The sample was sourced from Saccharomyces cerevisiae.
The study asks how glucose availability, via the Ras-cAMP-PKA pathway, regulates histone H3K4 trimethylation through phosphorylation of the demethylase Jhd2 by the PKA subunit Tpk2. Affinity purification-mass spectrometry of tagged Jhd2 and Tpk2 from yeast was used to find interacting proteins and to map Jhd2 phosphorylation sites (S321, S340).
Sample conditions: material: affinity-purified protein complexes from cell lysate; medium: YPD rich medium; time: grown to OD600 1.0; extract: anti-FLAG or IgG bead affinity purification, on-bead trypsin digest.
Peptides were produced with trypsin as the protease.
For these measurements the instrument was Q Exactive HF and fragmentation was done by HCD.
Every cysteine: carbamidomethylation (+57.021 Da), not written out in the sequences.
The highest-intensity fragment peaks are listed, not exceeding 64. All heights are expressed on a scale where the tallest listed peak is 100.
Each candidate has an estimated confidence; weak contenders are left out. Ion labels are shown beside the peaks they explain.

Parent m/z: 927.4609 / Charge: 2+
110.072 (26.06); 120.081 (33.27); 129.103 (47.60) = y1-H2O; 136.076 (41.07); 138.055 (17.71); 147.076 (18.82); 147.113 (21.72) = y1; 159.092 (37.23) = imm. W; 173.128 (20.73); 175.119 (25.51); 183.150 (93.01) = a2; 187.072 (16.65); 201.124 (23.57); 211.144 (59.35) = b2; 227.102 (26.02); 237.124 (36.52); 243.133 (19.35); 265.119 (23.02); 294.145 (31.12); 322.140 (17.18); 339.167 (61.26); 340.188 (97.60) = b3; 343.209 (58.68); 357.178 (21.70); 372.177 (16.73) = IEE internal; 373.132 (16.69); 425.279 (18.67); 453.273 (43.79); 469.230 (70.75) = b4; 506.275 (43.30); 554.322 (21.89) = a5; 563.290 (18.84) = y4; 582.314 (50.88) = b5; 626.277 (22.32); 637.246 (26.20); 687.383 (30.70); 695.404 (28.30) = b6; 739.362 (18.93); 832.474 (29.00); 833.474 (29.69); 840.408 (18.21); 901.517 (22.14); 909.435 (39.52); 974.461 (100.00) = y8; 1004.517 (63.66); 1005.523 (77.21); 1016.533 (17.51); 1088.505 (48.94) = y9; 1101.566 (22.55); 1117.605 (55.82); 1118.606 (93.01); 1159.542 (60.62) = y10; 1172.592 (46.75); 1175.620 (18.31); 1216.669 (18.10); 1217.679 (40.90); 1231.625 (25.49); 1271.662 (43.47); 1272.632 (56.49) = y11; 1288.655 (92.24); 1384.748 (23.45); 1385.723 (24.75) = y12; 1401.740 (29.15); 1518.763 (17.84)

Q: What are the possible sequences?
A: PIEELLANPANEEWTK (confidence 90%)

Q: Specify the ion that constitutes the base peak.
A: At m/z 974.461: y8, corresponding to the last 8 residues (PANEEWTK), charge 1+.

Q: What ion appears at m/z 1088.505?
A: The annotation at m/z 1088.505 is y9, which stands for the last 9 residues (NPANEEWTK), charge 1+.

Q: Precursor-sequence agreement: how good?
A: The calculated value is m/z 927.4676, and the resulting error is -7.2 ppm.

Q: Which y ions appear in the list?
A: y1, y4, y8, y9, y10, y11 and y12.